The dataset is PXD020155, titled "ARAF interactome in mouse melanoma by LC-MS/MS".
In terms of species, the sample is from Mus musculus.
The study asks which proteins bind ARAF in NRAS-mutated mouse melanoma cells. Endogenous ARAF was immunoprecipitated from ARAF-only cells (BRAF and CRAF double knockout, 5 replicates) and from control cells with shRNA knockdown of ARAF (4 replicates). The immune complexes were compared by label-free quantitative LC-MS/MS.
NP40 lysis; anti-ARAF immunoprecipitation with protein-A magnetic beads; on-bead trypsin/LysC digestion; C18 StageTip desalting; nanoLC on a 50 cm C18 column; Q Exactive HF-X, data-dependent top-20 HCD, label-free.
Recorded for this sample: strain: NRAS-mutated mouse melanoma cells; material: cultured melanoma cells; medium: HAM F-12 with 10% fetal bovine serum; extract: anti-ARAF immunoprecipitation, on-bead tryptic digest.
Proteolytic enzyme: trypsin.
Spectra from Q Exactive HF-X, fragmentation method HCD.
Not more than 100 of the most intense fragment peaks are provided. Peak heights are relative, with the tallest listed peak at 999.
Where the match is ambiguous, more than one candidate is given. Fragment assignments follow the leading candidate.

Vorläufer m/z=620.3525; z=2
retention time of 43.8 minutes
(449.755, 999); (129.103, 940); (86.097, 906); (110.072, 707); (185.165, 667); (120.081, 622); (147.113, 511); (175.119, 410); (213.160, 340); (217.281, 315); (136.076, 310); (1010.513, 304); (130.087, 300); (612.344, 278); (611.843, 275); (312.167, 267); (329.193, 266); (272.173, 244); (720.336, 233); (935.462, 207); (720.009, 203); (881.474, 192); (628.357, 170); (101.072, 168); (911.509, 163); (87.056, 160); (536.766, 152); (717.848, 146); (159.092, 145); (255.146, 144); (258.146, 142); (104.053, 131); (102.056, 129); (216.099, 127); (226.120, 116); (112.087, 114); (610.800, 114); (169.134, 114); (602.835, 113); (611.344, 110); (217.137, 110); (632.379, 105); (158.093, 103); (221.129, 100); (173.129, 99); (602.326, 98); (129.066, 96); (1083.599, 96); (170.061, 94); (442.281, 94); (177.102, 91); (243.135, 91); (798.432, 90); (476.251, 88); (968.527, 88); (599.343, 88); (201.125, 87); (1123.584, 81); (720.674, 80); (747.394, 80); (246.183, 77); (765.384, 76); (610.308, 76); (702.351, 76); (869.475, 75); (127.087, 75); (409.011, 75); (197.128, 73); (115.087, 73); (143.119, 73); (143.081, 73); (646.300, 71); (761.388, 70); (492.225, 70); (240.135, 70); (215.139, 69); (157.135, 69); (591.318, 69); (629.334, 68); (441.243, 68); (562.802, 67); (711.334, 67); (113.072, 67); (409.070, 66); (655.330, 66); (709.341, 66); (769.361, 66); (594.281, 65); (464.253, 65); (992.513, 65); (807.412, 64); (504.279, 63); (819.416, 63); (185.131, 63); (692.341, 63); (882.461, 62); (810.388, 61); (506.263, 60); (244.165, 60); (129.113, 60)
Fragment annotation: 449.755: y7(2+), 86.097: imm(L/I), 185.165: a2, 175.119: y1, 213.160: b2, 1010.513: y8-NH3, 612.344: b5, 611.843: parent-NH3(2+), 312.167: y3-NH3, 329.193: y3, 272.173: y2, 881.474: y7-NH3, 628.357: y5, 911.509: b7, 87.056: imm(N), 159.092: imm(W), 255.146: y2-NH3, 102.056: imm(E), 112.087: imm(R-NH3), 611.344: parent-H2O(2+), 158.093: y1-NH3, 442.281: y4, 798.432: b6, 476.251: b8-NH3(2+), 968.527: b8, 441.243: y7-NH3(2+), 129.113: imm(R)
First choice: VLENRWLGPR
Posterior probability: 99%
Elemental formula: C56H90N18O14
Calculated monoisotopic mass: 1238.6884 Da
Precursor mass error: +1.7 ppm
Intensity explained: 42%
Bond coverage: 7 of 9
Protein match: E3 ubiquitin-protein ligase MYCBP2 (Mycbp2, Q7TPH6)
Protein positions: 4529-4538
Protein's organism: Mus musculus
Observed mass: 1238.690 Da
Residues whose order the peaks leave open: V1-L2, N4-R5